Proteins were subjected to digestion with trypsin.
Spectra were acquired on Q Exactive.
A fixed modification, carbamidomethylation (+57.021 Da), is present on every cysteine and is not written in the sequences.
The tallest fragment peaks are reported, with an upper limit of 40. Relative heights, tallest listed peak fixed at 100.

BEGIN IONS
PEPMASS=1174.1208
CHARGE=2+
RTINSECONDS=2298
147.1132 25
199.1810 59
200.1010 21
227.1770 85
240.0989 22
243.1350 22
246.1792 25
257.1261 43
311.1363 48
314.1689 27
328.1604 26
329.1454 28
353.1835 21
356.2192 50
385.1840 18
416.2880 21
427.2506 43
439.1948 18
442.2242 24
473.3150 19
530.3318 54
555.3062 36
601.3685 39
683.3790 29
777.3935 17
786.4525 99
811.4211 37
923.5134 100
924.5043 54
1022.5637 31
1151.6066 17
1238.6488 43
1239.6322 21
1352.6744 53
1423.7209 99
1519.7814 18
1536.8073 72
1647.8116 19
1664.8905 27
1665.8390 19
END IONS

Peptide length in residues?
Number of residues: 23.

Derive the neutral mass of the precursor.
Computed: 2346.227 Da. Method: (m/z − 1.00728) × 2.

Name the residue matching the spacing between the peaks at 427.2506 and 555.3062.
The peaks are 128.0556 apart, matching glutamine (Q) with residue mass 128.0586.

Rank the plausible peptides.
LLEAQQQLANSEVHGQAGGGLVK
P(correct): 0.99
Lower-ranked matches: none

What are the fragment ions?
- 147.1132: y1
- 199.1810: a2
- 200.1010: internal AQ
- 227.1770: b2
- 243.1350: internal LE
- 246.1792: y2
- 257.1261: internal QQ
- 311.1363: internal EAQ-18
- 314.1689: internal LEA
- 328.1604: internal AQQ
- 329.1454: internal EAQ
- 356.2192: b3
- 385.1840: internal QQQ
- 416.2880: y4
- 427.2506: b4
- 473.3150: y5
- 530.3318: y6
- 555.3062: b5
- 601.3685: y7
- 683.3790: b6
- 786.4525: y9
- 811.4211: b7
- 923.5134: y10
- 924.5043: b8
- 1022.5637: y11
- 1151.6066: y12
- 1238.6488: y13
- 1352.6744: y14
- 1423.7209: y15
- 1519.7814: y16-17
- 1536.8073: y16
- 1664.8905: y17

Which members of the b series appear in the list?
b2, b3, b4, b5, b6, b7 and b8.

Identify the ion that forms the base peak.
The peak at m/z 923.5134 belongs to y10, i.e. the last 10 residues (HGQAGGGLVK), charge 1+.

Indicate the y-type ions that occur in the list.
y1, y2, y4, y5, y6, y7, y9, y10, y11, y12, y13, y14, y15, y16 and y17.